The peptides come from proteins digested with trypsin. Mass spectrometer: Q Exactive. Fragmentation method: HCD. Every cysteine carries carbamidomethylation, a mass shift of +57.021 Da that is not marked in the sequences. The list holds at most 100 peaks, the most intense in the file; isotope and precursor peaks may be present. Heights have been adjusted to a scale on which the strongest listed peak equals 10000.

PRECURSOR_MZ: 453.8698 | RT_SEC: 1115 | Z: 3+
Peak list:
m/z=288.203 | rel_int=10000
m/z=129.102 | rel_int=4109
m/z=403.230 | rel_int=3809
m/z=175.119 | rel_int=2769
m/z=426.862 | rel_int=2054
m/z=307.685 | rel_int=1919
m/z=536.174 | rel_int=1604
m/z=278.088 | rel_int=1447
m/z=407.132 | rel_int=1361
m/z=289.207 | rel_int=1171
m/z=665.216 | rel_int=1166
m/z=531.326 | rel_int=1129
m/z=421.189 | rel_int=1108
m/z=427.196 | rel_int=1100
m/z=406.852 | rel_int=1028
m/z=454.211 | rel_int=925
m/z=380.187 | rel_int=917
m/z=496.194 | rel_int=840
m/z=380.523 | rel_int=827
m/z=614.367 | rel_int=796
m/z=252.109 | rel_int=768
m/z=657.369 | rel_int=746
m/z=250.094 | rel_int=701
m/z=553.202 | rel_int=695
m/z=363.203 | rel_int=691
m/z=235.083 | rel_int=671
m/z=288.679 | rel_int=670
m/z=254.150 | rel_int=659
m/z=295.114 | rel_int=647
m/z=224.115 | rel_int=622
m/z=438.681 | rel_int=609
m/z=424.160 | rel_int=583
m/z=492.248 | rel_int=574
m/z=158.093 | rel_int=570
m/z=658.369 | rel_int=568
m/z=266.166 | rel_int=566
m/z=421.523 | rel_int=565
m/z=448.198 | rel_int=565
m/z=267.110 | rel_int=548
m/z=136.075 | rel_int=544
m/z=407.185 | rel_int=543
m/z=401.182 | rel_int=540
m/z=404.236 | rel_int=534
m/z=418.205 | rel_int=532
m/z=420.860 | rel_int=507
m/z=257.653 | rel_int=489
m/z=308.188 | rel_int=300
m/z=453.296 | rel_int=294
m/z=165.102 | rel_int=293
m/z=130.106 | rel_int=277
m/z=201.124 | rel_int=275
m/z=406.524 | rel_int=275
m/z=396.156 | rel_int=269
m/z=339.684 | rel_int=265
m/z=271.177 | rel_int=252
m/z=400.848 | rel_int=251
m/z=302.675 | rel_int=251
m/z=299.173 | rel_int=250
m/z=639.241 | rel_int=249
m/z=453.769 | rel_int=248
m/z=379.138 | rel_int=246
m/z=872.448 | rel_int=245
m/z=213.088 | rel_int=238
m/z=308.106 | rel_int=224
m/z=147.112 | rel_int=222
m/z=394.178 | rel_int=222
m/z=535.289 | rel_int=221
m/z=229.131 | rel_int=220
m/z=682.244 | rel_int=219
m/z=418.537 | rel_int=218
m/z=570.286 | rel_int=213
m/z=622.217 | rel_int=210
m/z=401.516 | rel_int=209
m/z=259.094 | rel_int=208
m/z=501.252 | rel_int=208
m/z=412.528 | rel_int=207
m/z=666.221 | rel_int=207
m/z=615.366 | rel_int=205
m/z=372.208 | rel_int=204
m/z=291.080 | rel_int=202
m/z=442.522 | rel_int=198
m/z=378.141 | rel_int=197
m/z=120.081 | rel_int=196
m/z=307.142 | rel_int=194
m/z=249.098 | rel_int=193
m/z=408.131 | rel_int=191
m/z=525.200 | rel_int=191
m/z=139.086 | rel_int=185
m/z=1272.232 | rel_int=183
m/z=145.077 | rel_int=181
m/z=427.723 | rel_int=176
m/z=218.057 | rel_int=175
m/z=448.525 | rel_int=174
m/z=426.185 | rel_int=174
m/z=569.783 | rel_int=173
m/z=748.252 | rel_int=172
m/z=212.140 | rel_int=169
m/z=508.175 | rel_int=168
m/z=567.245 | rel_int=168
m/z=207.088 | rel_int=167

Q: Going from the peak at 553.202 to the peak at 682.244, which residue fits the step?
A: The gap is 129.042, which matches glutamate (E), residue mass 129.043.

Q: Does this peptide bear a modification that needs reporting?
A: Yes, this peptide has carbamylation on the N-terminus and oxidation on M6.

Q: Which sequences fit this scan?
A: [+43.0058]-NHEEEM[+15.9949]KDLR (probable)

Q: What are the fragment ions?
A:
- y1 +R, 175.119
- y2 +L, 288.203
- y3 +D, 403.230
- y4 +K, 531.326
- y4 2+, 266.166
- y5 2+ +M[+15.9949], 339.684
- b2 +[+43.0058]-NH, 295.114
- b3 +E, 424.160
- b4 +E, 553.202
- b5 +E, 682.244
- y1-NH3, 158.093
- y2-NH3, 271.177
- y4-NH3 2+, 257.653
- y5-CH4SO, 614.367
- y5-CH4SO 2+, 307.685
- y7-CH4SO, 872.448
- b2-NH3, 278.088
- b3-NH3, 407.132
- b4-NH3, 536.174
- b5-NH3, 665.216
- parent-NH3 3+, 448.198
- int HE-H2O, 249.098
- int EE, 259.094
- int HE, 267.110
- y2 iso1, 289.207
- y5-CH4SO 2+ iso1, 308.188
- y3 iso1, 404.236
- y5-CH4SO iso1, 615.366
- b5-NH3 iso1, 666.221

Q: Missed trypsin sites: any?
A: Cleavage was missed after K7, for a total of 1.

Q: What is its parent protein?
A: Keratin, type I cytoskeletal 10 (KRT10, P13645, Homo sapiens), residues 286 to 295.

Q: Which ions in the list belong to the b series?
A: b2, b3, b4 and b5.